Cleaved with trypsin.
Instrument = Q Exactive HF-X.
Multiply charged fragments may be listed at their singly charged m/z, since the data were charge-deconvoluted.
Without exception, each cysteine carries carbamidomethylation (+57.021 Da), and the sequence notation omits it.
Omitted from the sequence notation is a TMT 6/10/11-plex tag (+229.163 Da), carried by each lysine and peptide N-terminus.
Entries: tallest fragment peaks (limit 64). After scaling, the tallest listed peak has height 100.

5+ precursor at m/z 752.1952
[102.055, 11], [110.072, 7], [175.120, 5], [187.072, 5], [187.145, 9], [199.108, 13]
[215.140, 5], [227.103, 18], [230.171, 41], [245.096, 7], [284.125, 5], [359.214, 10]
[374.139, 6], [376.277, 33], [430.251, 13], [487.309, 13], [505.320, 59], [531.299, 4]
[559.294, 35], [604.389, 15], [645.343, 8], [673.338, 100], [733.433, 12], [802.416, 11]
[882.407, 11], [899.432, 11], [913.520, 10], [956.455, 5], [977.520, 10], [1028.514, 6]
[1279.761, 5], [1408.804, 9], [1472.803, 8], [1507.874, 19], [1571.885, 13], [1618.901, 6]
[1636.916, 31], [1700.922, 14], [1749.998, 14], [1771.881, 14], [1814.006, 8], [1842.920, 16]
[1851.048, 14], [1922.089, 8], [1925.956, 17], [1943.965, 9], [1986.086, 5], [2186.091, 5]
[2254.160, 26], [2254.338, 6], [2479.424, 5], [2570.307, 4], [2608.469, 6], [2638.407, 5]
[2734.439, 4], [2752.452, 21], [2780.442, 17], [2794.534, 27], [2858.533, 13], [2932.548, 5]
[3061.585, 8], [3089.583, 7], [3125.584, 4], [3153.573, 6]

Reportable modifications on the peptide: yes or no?
Yes. Modification entry: oxidation on M23.

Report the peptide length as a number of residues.
Its length is 27 residues.

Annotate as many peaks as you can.
376.28 y1 +K, 505.32 y2 +E, 604.39 y3 +V, 733.43 y4 +E, 977.52 y6 +PM(+15.99), 1472.80 y10, 1571.89 y11 +V, 1700.92 y12 +E, 1814.01 y13 +L, 1986.09 y15 +AT, 2858.53 y21, 359.21 b1 +E, 430.25 b2 +A, 559.29 b3 +E, 673.34 b4 +N, 899.43 b6 +PE, 956.46 b7 +G, 1771.88 b12, 1842.92 b13 +A, 1943.97 b14 +T, 2186.09 b16 +LE, 2570.31 b19 +VER, 2780.44 b21 +PL, 3153.57 b24 +PM(+15.99)E, 487.31 y2-H2O, 913.52 y6-CH4SO, 1279.76 y9-CH4SO, 1408.80 y10-CH4SO, 1507.87 y11-CH4SO, 1636.92 y12-CH4SO, 1750.00 y13-CH4SO, 1851.05 y14-CH4SO, 1922.09 y15-CH4SO, 2479.42 y18-CH4SO, 2608.47 y19-CH4SO, 2794.53 y21-CH4SO, 882.41 b6-NH3, 1925.96 b14-H2O, 3089.58 b24-CH4SO, 531.30 a3, 645.34 a4, 2752.45 a21, 3125.58 a24, 187.07 int. EG, 187.15 int. TL-CO, 199.11 int. PE-CO, 215.14 int. TL, 227.10 int. PE, 245.10 int. PM(+15.99), 284.13 int. PEG, 374.14 int. PM(+15.99)E, 102.06 imm E, 230.17 cleaved tag

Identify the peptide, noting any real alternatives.
EAENPEGEEKEAATLEVERPLPM(+15.99)EVEK
ID confidence: confident

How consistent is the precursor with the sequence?
Error +0.3 ppm vs. calculated m/z 752.1950.